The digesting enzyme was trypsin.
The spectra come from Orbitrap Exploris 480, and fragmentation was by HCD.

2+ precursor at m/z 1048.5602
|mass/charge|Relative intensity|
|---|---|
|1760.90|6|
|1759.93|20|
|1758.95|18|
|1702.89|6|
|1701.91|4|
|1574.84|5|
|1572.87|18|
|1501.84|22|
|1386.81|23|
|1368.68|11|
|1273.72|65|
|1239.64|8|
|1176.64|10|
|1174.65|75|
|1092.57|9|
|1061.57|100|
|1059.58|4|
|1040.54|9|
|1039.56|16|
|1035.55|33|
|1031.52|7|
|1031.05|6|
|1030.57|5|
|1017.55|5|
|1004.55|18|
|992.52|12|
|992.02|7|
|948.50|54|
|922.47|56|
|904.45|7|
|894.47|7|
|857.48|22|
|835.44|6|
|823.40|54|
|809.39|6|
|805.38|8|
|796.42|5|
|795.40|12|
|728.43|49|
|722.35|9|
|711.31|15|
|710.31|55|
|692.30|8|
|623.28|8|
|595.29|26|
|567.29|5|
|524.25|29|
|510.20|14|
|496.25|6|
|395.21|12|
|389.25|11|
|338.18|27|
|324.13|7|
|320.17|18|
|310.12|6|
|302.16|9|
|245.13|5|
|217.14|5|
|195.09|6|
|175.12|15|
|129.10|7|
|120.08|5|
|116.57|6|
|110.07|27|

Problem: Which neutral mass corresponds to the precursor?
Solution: That works out to 2095.106 Da: (m/z − 1.00728) × 2.

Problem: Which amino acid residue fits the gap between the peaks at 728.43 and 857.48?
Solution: Taking the difference yields 129.05, in agreement with glutamate (E), residue mass 129.04.

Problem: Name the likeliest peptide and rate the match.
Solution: LSHGEADIVLGFEPLETLR
Reliability: 99%
Runners-up: none

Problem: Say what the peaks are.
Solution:
1061.57,y9
1174.65,y10
1273.72,y11
922.47,b9
710.31,b7
823.40,b8
948.50,y17²⁺
728.43,y6
1035.55,b10
524.25,b5
110.07,imm(H)
338.18,b3
595.29,b6
1386.81,y12
857.48,y7
1501.84,y13
1758.95,y16
1004.55,y8
320.17,b3-H2O
1572.87,y14
1039.56,prec-H2O²⁺
175.12,y1
795.40,a8
992.52,y18²⁺+i
389.25,y3
1368.68,b13
1092.57,b11
1239.64,b12
692.30,b7-H2O
805.38,b8-H2O
904.45,b9-H2O
324.13,int. HGE
992.02,y18²⁺
894.47,a9
496.25,a5
195.09,int. HG
120.08,imm(F)
1701.91,y15

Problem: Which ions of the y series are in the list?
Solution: y1, y3, y6, y7, y8, y9, y10, y11, y12, y13, y14, y15, y16, y17 and y18.

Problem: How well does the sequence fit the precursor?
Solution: m/z (calc) = 1048.5548; error = +5.2 ppm.

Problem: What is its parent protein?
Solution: Indolepyruvate ferredoxin oxidoreductase, beta subunit, putative (DVU_1950, Q72AP2, Nitratidesulfovibrio vulgaris), residues 63 to 81.